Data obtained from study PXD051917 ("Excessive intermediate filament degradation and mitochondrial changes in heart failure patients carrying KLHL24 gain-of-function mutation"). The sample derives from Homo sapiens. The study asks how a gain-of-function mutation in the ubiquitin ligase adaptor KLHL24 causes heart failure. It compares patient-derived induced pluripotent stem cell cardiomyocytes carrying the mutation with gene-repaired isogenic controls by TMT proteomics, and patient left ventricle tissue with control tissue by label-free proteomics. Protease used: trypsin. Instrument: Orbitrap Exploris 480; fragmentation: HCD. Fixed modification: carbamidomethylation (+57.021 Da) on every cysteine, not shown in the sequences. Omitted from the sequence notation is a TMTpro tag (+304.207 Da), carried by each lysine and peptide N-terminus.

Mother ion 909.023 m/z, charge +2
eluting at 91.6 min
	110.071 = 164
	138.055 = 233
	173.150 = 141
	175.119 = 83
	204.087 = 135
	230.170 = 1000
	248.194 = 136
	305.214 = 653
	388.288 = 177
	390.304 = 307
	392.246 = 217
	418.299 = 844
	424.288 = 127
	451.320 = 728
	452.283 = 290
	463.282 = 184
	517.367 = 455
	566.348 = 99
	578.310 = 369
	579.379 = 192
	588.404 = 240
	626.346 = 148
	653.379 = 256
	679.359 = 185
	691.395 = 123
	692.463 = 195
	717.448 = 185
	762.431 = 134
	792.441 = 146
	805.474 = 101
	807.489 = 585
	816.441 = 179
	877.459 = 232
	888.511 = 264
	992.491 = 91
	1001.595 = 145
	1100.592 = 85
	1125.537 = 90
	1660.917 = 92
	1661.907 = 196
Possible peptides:
1. LVAEGNLYSDK | 0.99
Theoretical neutral mass: 1816.0228 Da
Bond coverage: 9 of 10
Protein: Spectrin beta chain, erythrocytic (SPTB, P11277)
Protein's organism: Homo sapiens
Observed mass: 1816.031 Da
Residues whose order the peaks leave open: G5-N6
Labelled peaks: {"whole tag": 305.21, "a1": 390.30, "b1": 418.30, "y1": 451.32, "b2": 517.37, "y2": 566.35, "b3": 588.40, "y3": 653.38, "b4": 717.45, "y4": 816.44, "b6": 888.51, "b7": 1001.60, "y7": 1100.59}